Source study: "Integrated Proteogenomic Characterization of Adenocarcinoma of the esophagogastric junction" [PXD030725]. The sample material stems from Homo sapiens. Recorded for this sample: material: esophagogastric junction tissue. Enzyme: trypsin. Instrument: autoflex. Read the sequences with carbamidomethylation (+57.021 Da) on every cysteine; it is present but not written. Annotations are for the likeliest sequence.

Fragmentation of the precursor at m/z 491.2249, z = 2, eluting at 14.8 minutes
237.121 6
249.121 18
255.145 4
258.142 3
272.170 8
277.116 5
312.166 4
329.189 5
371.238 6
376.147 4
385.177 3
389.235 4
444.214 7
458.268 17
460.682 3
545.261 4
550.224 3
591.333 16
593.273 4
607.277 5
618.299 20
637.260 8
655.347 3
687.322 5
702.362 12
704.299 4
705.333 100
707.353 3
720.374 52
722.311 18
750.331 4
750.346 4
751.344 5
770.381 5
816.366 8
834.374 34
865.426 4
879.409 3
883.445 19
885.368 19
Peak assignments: 272.170: y2 +PR, 371.238: y3 +V, 458.268: y4 +S, 618.299: y5 +C, 705.333: y6 +S, 834.374: y7 +E, 277.116: b2 +FE, 255.145: y2-NH3, 687.322: y6-H2O, 816.366: y7-H2O, 249.121: a2
Assignment: FESCSVPR
Conf.: 99%
Calculated mass: 980.4386 Da | Mass error: -3.4 ppm | Intensity explained: 49% | Bonds covered: 6 of 7